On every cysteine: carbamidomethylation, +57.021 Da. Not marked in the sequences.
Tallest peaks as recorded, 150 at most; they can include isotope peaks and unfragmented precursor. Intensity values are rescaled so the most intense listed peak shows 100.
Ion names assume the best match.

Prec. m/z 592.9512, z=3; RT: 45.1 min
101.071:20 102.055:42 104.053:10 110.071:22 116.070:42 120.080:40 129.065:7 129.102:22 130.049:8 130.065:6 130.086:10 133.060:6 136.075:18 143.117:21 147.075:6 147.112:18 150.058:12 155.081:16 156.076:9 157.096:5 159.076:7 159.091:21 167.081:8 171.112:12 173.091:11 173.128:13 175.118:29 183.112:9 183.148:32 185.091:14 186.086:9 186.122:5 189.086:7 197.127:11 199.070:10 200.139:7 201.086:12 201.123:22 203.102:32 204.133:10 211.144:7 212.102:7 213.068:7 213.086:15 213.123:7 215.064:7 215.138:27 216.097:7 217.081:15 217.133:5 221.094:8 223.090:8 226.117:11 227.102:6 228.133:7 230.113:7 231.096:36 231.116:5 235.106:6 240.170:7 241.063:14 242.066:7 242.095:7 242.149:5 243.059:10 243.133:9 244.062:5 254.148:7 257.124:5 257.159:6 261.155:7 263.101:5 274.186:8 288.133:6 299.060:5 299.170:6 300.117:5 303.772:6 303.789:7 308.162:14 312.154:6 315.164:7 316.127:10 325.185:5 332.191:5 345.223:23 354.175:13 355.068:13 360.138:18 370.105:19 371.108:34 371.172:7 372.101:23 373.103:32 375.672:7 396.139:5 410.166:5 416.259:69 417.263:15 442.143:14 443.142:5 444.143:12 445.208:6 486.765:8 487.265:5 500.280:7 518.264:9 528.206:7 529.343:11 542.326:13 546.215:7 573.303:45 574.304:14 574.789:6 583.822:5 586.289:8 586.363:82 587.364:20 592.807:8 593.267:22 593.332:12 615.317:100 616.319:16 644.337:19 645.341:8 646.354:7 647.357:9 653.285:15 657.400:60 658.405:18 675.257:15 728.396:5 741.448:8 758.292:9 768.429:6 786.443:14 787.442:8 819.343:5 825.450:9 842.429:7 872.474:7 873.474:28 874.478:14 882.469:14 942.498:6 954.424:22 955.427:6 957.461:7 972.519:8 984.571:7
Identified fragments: y1 = 175.118 | y2 = 274.186 | y3 = 345.223 | y4 = 416.259 | y5 = 529.343 | y6 = 586.363 | y7 = 657.400 | y8 = 786.443 | y9 = 873.474 | b2 = 231.096 | b3 = 360.138 | b4 = 546.215 | b5 = 675.257 | y2-NH3 = 257.159 | y8-H2O = 768.429 | b2-H2O = 213.086 | b4-H2O = 528.206 | b6-H2O = 758.292 | a2 = 203.102 | int(AGI) = 242.149 | imm(Q) = 101.071 | imm(E) = 102.055 | imm(W) = 159.091 | y4 iso1 = 417.263 | y6 iso1 = 587.364 | y7 iso1 = 658.405 | y8 iso1 = 787.442 | y9 iso1 = 874.478
Plausible peptides:
* TEEWETQSEAGIAAVR | 99%
PTMs: none; Calculated mass: 1775.8326 Da; Precursor mass error: -0.5 ppm; Explained intensity: 31%; Bond coverage: 13 of 15; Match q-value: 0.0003; Observed mass: 1775.832 Da; Cleavage: one end was not made by the enzyme; Order not fixed by the main ion series: T1-E2, T6-Q7

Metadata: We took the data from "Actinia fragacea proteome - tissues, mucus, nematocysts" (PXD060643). Taxonomy: Actinia fragacea. Sample details: extract: SDT buffer protein extract, trypsin digest. Proteolytic enzyme: trypsin. Peptides were fragmented with HCD and the spectra were recorded on Q Exactive HF.